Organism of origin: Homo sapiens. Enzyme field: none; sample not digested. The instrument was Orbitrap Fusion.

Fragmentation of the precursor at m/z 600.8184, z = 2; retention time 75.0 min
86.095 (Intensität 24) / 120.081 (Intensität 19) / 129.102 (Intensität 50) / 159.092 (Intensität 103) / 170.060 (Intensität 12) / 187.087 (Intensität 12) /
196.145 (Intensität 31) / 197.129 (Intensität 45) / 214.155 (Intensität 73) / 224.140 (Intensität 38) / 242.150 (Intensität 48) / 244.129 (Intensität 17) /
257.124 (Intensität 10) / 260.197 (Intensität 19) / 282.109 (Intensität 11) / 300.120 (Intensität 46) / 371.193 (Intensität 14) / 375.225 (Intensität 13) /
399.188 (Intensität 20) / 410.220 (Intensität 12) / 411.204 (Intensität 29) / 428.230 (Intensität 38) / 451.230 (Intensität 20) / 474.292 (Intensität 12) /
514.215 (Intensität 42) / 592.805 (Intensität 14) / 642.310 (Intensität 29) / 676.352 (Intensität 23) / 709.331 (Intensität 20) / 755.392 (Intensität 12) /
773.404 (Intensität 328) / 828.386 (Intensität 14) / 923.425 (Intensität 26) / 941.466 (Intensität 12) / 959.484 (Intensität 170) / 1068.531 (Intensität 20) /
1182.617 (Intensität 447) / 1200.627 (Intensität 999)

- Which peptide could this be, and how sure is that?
  QLWPSDVDKL [near certain]

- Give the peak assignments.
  [(260.197, "y2"), (375.225, "y3"), (474.292, "y4"), (676.352, "y6"), (773.404, "y7"), (959.484, "y8"), (242.150, "b2"), (428.230, "b3"), (755.392, "y7-H2O"), (941.466, "y8-H2O"), (224.140, "b2-H2O"), (410.220, "b3-H2O"), (411.204, "b3-NH3"), (709.331, "b6-H2O"), (923.425, "b8-H2O"), (214.155, "a2"), (1200.627, "parent"), (282.109, "PSD-H2O internal"), (300.120, "PSD internal"), (399.188, "PSDV internal"), (514.215, "PSDVD internal"), (642.310, "PSDVDK internal"), (86.095, "Imm-L/I"), (159.092, "Imm-W")]

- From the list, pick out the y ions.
  y2, y3, y4, y6, y7 and y8.

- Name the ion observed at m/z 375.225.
  m/z 375.225, ion y3, the last 3 residues (DKL), charge 1+.

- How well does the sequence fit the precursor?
  The theoretical m/z is 600.8166, which gives an error of +3.0 ppm.